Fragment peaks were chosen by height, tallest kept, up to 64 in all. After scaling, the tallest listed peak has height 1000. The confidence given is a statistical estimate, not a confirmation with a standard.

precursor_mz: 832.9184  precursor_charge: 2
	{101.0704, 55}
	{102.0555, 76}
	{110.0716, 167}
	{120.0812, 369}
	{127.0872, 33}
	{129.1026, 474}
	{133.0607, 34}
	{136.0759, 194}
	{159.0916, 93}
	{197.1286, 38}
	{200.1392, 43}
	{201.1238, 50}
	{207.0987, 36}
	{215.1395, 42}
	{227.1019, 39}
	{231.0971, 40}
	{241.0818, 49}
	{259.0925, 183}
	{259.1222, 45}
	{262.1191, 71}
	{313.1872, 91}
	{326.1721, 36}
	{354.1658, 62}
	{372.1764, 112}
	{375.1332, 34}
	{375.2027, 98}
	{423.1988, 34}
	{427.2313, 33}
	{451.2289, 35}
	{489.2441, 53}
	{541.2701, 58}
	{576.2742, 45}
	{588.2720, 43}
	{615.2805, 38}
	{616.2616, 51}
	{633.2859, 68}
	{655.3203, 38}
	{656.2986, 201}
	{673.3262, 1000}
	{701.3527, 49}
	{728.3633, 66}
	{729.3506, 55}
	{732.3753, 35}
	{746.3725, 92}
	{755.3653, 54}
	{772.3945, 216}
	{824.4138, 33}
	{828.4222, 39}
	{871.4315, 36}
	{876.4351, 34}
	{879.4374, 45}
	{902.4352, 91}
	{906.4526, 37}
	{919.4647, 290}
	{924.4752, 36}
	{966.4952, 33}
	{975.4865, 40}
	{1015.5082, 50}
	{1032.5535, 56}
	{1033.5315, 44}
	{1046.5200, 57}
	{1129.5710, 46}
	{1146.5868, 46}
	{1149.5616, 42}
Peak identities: 133.0607 y1; 489.2441 y5; 576.2742 y6; 673.3262 y7; 772.3945 y8; 919.4647 y9; 1032.5535 y10; 1146.5868 y11; 259.0925 b2; 372.1764 b3; 633.2859 b5; 746.3725 b6; 655.3203 y7-H2O; 656.2986 y7-NH3; 755.3653 y8-NH3; 902.4352 y9-NH3; 451.2289 y9-H2O++; 1129.5710 y11-NH3; 241.0818 b2-H2O; 354.1658 b3-H2O; 615.2805 b5-H2O; 616.2616 b5-NH3; 728.3633 b6-H2O; 729.3506 b6-NH3; 975.4865 b8-NH3; 701.3527 b12-NH3++; 102.0555 a1; 231.0971 a2; 197.1286 int VP; 262.1191 int FN; 313.1872 int PSK; 375.2027 int IFN; 427.2313 int PSKN; 541.2701 int PSKNGG; 120.0812 imm(F)
Proposed sequence: EEIFNIFVPSKNGGN
Confidence: 99%
PTMs: none; Mass error: +1.0 ppm; Backbone bonds with an ion: 10 of 14; Protein match: Gastrokine-2 (Gkn2, Q9CQS6); Organism: Mus musculus; Observed mass: 1663.822 Da; Order taken from the database: K11-G14

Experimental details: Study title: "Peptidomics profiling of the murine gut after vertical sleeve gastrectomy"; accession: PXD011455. Sample species: Mus musculus. Recorded for this sample: extract: 80% acetonitrile supernatant, HLB solid phase extraction, reduced and alkylated peptides. Proteolytic digestion was not part of the sample preparation. Spectra were acquired on Q Exactive.